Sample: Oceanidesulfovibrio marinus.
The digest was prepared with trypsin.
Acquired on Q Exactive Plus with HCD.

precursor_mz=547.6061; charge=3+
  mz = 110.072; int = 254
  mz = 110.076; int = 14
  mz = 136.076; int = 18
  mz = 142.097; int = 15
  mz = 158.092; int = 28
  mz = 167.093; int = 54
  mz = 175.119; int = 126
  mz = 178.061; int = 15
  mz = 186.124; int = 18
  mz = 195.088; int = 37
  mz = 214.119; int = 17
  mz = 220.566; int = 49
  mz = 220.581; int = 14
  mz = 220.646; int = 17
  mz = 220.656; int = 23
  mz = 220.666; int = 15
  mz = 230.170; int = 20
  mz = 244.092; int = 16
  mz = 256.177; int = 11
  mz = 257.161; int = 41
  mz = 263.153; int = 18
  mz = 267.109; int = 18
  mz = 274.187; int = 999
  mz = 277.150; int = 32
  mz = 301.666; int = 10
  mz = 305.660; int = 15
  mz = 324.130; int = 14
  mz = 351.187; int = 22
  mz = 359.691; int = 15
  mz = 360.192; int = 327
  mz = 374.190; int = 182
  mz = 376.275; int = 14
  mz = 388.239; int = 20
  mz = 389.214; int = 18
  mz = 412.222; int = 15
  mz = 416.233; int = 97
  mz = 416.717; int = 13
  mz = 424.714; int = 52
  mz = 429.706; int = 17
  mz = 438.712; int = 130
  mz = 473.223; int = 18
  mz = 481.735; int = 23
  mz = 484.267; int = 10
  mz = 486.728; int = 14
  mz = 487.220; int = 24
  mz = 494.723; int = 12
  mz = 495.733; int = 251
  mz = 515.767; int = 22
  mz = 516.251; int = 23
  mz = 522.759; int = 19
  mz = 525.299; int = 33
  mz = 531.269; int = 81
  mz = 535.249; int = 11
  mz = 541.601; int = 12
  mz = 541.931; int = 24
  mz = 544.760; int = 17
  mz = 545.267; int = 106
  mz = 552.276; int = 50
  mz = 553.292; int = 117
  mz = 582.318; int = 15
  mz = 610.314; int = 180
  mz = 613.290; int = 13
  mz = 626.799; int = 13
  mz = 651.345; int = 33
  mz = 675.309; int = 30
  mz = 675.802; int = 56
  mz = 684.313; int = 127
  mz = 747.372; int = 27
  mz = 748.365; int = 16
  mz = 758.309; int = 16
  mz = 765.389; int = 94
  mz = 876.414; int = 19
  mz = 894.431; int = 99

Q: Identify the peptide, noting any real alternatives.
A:
#1 [TMT6plex]-GEHGHENVYDVR, 0.99

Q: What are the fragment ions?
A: Imm-H = 110.07 | Imm-Y = 136.08 | y1-NH3 = 158.09 | int HG-CO = 167.09 | y1 = 175.12 | int NV-CO = 186.12 | int HG = 195.09 | int NV = 214.12 | cleaved tag = 230.17 | int EN = 244.09 | y2-H2O = 256.18 | y2-NH3 = 257.16 | int EH = 267.11 | y2 = 274.19 | b3²⁺ = 277.15 | b4²⁺ = 305.66 | int EHG = 324.13 | b5²⁺ = 374.19 | a2 = 388.24 | y3 = 389.21 | b2 = 416.23 | b6-H2O²⁺ = 429.71 | b6²⁺ = 438.71 | b7-H2O²⁺ = 486.73 | b7-NH3²⁺ = 487.22 | b7²⁺ = 495.73 | y8²⁺ = 516.25 | a3 = 525.30 | y4-NH3 = 535.25 | precursor-H2O³⁺ = 541.60 | precursor-NH3³⁺ = 541.93 | y9²⁺ = 544.76 | b8²⁺ = 545.27 | y4 = 552.28 | b3 = 553.29 | a4 = 582.32 | b4 = 610.31 | y10²⁺ = 613.29 | b9²⁺ = 626.80 | y5 = 651.35 | b10-H2O²⁺ = 675.31 | b10-NH3²⁺ = 675.80 | b10²⁺ = 684.31 | b5 = 747.37 | y6-NH3 = 748.37 | y6 = 765.39 | b6 = 876.41 | y7 = 894.43

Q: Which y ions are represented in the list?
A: y1, y2, y3, y4, y5, y6, y7, y8, y9 and y10.

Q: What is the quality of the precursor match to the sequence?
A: Calculation gives m/z 547.6041, hence an error of +3.6 ppm.